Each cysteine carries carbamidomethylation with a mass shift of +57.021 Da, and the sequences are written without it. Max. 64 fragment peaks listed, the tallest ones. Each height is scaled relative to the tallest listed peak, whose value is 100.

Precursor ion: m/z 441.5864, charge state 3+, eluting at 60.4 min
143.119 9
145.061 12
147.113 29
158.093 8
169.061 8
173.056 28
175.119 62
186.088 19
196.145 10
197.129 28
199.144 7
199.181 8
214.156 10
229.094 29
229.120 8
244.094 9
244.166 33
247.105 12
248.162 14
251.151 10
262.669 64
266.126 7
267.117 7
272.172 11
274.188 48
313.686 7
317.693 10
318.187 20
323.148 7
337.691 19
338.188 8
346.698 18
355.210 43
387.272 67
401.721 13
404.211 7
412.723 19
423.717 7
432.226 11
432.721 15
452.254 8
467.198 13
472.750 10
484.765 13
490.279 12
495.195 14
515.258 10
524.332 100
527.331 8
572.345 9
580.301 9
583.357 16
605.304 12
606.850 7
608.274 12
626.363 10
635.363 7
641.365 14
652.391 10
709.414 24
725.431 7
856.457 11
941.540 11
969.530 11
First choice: QLLDQVHQITK
Match confidence: 0.90
Next best: none
Modifications: none | Precursor error: +1.5 ppm | Intensity explained: 10% | Cleavages seen: 5 of 10 | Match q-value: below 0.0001 | Stretches of unproven order: Q1-L3, D4-Q5, H7-I9
Fragment annotation: 147.113 is y1+, 214.156 is a2+, 248.162 is y2+, 313.686 is y5++, 452.254 is b4-H2O+, 472.750 is b8-H2O++, 484.765 is y8++, 626.363 is y5+, 725.431 is y6+

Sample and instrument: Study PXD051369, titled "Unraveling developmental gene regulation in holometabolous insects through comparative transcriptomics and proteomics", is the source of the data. The sample was prepared from Bombyx mori. Conditions of this sample: material: whole animal; time: pupa, day 3 post-pupation; stage: pupa. Protease used: trypsin. Recorded with HCD fragmentation (instrument: Orbitrap Exploris 480).